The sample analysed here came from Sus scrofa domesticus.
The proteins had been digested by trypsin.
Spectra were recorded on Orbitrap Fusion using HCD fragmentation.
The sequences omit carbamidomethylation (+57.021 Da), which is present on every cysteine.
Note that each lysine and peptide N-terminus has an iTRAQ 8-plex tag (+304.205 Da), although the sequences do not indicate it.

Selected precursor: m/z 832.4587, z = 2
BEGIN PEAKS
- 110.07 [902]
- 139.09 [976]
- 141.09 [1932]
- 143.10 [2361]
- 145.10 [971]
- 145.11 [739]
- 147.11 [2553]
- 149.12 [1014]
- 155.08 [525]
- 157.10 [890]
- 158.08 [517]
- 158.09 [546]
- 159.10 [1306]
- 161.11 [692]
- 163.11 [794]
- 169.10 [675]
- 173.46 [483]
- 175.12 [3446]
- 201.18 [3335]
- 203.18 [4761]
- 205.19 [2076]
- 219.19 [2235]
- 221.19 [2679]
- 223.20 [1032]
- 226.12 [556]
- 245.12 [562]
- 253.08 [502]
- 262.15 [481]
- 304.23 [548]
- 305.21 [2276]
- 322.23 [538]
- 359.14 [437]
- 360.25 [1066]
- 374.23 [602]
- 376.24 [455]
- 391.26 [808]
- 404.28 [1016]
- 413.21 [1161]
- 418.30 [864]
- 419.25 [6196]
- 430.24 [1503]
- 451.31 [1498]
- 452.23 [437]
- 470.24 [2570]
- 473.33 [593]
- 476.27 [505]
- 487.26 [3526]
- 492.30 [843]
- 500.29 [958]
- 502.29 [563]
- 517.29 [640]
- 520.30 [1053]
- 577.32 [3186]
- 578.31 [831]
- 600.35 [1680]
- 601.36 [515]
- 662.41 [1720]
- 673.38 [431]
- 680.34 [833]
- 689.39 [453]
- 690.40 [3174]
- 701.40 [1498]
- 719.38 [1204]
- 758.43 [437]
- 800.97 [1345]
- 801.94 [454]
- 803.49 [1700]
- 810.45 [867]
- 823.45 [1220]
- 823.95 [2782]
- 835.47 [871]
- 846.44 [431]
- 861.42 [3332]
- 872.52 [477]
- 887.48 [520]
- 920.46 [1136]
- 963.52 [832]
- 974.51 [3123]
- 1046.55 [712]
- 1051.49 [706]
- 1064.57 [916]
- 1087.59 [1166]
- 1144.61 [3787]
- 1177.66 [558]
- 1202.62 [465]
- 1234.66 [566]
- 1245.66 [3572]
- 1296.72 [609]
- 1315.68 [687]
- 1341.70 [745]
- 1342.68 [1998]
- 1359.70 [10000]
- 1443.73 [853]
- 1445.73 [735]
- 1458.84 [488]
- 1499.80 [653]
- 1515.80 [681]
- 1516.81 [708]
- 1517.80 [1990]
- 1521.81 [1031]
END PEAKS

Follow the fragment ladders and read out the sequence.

Precursor: m/z 832.4587; charge: 2+; neutral mass: 1662.903 Da.

The y series is read from the C-terminus and starts from water plus a proton (19.018):
y1 175.12: +156.10 = R
y2 262.15: +87.03 = S
y4 430.24: +168.09 = a gap that could be A + P
y5 487.26: +57.02 = G
y6 600.35: +113.09 = L/I
y7 701.40: +101.05 = T
y8 861.42: +160.02 = C(+57.02)
y9 974.51: +113.09 = L/I
y10 1087.59: +113.08 = L/I
y11 1144.61: +57.02 = G
y12 1245.66: +101.05 = T
Mass difference, last y ion to MH+: 418.25 = N with the terminal +304.21

The b series goes from the N-terminus, and its starting value is a proton (1.007):
b1 419.25: +418.24 = N with the terminal +304.21
b2 520.30: +101.05 = T
b3 577.32: +57.02 = G
b4 690.40: +113.08 = L/I
b5 803.49: +113.09 = L/I
b6 963.52: +160.03 = C(+57.02)
b7 1064.57: +101.05 = T
b8 1177.66: +113.09 = L/I
b9 1234.66: +57.00 = G

So far the sequence reads NTGLLCTLG[gap 168.09]SR, with masses in place of the unread parts. Any L could be I.

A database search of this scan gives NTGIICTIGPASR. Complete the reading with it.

168.09: PA, 168.090 by calculation
Its calculated mass is 1662.903 Da, and the precursor gives 1662.903.

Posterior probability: 99%
Matched peaks: y1 +R at 175.12; y2 +S at 262.15; y4 +PA at 430.24; y5 +G at 487.26; y6 +I at 600.35; y7 +T at 701.40; y8 +C at 861.42; y9 +I at 974.51; y10 +I at 1087.59; y11 +G at 1144.61; y12 +T at 1245.66; b1 +N at 419.25; b2 +T at 520.30; b3 +G at 577.32; b4 +I at 690.40; b5 +I at 803.49; b6 +C at 963.52; b7 +T at 1064.57; b8 +I at 1177.66; b9 +G at 1234.66; y1-NH3 at 158.09; y2-NH3 at 245.12; y4-NH3 at 413.21; y5-NH3 at 470.24; b2-H2O at 502.29; b4-NH3 at 673.38; b7-H2O at 1046.55; a1 at 391.26; a2 at 492.30; a4 at 662.41; precursor-H2O++ at 823.45; precursor-NH3++ at 823.95; internal GP at 155.08; internal PA at 169.10; internal GPA at 226.12